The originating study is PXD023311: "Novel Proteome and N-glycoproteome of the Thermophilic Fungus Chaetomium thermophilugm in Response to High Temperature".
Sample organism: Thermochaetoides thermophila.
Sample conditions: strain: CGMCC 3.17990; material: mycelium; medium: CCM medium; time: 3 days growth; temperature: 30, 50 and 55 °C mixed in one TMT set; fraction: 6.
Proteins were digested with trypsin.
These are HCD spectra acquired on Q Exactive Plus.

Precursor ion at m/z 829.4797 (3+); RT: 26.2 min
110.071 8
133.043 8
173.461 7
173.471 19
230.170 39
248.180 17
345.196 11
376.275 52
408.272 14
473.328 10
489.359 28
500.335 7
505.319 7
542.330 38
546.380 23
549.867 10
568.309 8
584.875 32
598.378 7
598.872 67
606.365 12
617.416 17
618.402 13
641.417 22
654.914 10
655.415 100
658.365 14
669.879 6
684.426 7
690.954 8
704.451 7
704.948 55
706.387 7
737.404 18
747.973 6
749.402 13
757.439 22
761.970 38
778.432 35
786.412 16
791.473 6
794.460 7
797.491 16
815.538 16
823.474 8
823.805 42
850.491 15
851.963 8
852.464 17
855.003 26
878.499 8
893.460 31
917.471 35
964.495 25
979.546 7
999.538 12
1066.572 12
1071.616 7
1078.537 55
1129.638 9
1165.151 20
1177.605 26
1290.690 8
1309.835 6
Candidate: [TMT6plex]-DLK[TMT6plex]PGNLLVNADC[Carbamidomethyl]ELK[TMT6plex]
Probability: 99%
Formula: C101[13C]12H191N24[15N]3O32S
Calculated monoisotopic mass: 2485.4183 Da
Precursor error: -0.4 ppm
Intensity explained: 61%
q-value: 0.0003
From protein: Mitogen-activated protein kinase (CTHT_0063880, G0SEI6)
Position in protein: 149-164
Order not fixed by the main ion series: L2-K3, P4-N6
Peak annotations:
y1+ 376.275
y2+ 489.359
y3+ 618.402
y4+ 778.432
y5+ 893.460
y6+ 964.495
y7+ 1078.537
y8+ 1177.605
y9+ 1290.690
y15++ 1071.616
b1+ 345.196
b3+ 815.538
b3++ 408.272
b6++ 542.330
b7++ 598.872
b8++ 655.415
b9++ 704.948
b10++ 761.970
b11++ 797.491
b12++ 855.003
b14++ 999.538
parent-H2O+++ 823.474
parent-NH3+++ 823.805
imm C(cam) 133.043
whole tag 230.170